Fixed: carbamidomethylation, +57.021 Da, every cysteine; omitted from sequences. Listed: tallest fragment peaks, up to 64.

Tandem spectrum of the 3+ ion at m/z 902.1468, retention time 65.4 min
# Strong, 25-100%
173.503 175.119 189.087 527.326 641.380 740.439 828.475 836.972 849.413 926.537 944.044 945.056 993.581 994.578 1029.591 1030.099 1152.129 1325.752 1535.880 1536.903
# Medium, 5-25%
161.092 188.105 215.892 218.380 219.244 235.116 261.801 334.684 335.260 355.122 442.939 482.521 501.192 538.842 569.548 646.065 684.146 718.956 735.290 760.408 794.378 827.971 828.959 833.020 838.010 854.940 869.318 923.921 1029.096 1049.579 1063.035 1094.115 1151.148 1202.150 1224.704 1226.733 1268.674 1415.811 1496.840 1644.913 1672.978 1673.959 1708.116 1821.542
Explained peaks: y1 at 175.119; y5 at 527.326; y6 at 641.380; y7 at 740.439; y9 at 926.537; y12 at 1224.704; y13 at 1325.752; y15 at 1535.880; y16 at 1672.978; y16^2+ at 836.972; y18^2+ at 944.044; y19^2+ at 993.581; y20^2+ at 1029.096; y22^2+ at 1151.148; b2 at 189.087; y16-H2O^2+ at 827.971; y16-NH3^2+ at 828.475; b5-H2O at 501.192; a2 at 161.092; y20^2+ isotope at 1029.591; y20^2+ 2nd isotope at 1030.099
Rank 1: TSNTDEAVTIHPITGQISVVNPAALR
Confidence: 99%
Modifications: none
Formula: C116H194N34O40
Calculated mass: 2703.4192 Da
Error: -0.2 ppm
Share of listed intensity explained: 42%
Bond coverage: 14 of 25
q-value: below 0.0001
From protein: Protocadherin Fat 2 (Fat2, Q5F226)
Position in protein: 1909-1934
Order not fixed by the main ion series: T1-S2, N3-T4, D5-E6, T9-I10, P12-I13, G15-I17, S18-V19, P22-L25

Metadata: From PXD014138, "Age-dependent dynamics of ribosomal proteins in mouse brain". The analysed material came from Mus musculus. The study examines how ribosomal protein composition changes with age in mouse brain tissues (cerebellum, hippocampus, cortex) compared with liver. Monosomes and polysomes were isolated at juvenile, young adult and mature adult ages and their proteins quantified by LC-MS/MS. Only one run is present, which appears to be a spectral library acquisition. Sample details: strain: CD-1 IGS. enzyme=trypsin. Spectra from Orbitrap Fusion.